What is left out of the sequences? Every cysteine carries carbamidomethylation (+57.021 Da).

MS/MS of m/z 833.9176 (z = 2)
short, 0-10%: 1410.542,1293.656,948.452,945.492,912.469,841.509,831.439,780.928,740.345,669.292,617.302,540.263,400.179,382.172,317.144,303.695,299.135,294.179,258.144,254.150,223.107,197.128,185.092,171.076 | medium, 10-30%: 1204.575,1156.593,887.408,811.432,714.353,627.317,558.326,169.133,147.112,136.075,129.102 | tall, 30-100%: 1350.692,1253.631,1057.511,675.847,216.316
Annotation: 147.11 -> y1, 540.26 -> y4, 740.35 -> y6, 887.41 -> y7, 1057.51 -> y9, 1156.59 -> y10, 1253.63 -> y11, 627.32 -> y11²⁺, 1350.69 -> y12, 675.85 -> y12²⁺, 317.14 -> b3, 129.10 -> y1-H2O, 258.14 -> y2-H2O, 171.08 -> b2-H2O, 299.14 -> b3-H2O, 169.13 -> internal PV-CO, 197.13 -> internal PV, 254.15 -> internal PVG, 294.18 -> internal PPV, 136.08 -> Imm-Y
Putative peptide: TSQPPVGLFAETYEK
Certainty: 99%
Calculated monoisotopic mass: 1665.8250 Da; Bonds covered: 8 of 14; From protein: DegV family protein (IGS65_005035, A0AAX1JZH6); Position in protein: 62-76; Taxon: Streptococcus mutans; Precursor neutral mass: 1665.821 Da; Order taken from the database: T1-Q3, G7-L8, A10-E11, T12-E14

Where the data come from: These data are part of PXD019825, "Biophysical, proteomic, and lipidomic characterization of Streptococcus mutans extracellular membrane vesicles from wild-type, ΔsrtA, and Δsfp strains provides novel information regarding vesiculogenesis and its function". The specimen is from Streptococcus mutans serotype C. Streptococcus mutans wild type and deletion mutants of sortase A and the 4'-phosphopantetheinyl transferase Sfp were compared. These runs are the proteomes of cytoplasmic membrane preparations from each strain. The design tests how the gene deletions change the membrane proteome. Sample details: material: cytoplasmic membrane; medium: Terleckyj defined medium; genotype: srtA deletion. The proteins had been digested by trypsin. Measurements were performed with Q Exactive HF as the instrument.